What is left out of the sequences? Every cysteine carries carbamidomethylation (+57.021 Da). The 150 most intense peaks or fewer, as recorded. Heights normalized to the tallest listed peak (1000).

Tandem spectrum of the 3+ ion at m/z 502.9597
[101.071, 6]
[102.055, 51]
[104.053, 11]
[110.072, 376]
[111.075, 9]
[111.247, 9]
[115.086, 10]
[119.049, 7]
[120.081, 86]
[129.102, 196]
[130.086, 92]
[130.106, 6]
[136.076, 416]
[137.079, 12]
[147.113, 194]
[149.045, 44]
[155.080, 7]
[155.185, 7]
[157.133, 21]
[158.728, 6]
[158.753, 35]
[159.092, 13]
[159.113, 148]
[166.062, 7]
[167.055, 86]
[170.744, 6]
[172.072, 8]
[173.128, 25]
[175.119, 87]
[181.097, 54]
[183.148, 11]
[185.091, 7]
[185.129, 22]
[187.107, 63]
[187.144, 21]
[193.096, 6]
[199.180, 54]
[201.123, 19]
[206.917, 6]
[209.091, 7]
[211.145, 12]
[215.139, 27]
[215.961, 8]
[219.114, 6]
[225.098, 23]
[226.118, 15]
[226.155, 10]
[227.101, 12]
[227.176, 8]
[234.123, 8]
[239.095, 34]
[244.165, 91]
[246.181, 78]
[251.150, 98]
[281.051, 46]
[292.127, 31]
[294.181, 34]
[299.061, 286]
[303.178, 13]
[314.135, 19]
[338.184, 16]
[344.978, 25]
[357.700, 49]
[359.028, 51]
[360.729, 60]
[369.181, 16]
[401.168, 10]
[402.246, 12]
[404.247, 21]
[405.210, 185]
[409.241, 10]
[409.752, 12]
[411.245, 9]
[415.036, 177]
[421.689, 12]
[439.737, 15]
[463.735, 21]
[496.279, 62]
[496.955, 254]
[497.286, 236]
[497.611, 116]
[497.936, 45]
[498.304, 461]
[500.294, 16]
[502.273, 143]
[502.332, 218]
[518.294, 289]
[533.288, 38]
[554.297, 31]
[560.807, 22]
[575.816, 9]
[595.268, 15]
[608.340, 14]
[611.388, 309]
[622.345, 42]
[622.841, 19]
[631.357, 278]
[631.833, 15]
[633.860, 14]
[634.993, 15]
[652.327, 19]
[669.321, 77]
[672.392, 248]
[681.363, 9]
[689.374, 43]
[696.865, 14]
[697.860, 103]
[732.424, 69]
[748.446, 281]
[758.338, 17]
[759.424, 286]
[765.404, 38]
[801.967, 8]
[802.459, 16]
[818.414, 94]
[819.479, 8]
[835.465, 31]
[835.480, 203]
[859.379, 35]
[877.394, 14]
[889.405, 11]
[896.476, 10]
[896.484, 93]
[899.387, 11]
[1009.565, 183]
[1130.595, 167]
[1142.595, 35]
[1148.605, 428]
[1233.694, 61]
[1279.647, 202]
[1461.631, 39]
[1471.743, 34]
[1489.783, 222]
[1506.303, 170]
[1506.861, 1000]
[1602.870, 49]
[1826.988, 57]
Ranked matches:
* RLIDLHSPSEIVK (prob. 99%)
Formula: C67H115N19O20
Calculated mass: 1505.8566 Da
Error: +0.5 ppm
Share of listed intensity explained: 51%
Cleavages seen: 7 of 12
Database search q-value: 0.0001
From protein: Small ribosomal subunit protein uS10 (RPS20, P60866)
Protein's organism: Homo sapiens
Measured neutral mass: 1505.857 Da
Fragment assignments:
147.11: y1
246.18: y2
672.39: y6
759.42: y7
896.48: y8
1009.57: y9
498.30: b4
611.39: b5
748.45: b6
835.48: b7
1148.61: b10
129.10: y1-H2O
130.09: y1-NH3
439.74: y8-H2O++
496.28: y9-H2O++
409.24: b7-H2O++
1130.60: b10-H2O
622.35: b11-H2O++
496.96: precursor-H2O+++
1506.86: precursor
185.09: int. SP
199.18: int. LI-CO
225.10: int. HS
227.18: int. LI
251.15: int. LH
314.14: int. PSE
338.18: int. LHS
401.17: int. SPSE
102.06: immonium E
110.07: immonium H
111.08: immonium H isotope
130.11: y1-H2O isotope
497.29: precursor-H2O+++ isotope

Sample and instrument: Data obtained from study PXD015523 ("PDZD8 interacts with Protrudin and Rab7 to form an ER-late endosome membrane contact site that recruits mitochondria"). Biological source: Homo sapiens. Sample details: strain: HCT116; material: cells; treatment: DSP crosslinking; extract: immunoprecipitation, on-bead tryptic digest. Enzyme: trypsin. Instrument: Q Exactive Plus. The software merged each recognised isotope cluster into one peak at charge 1.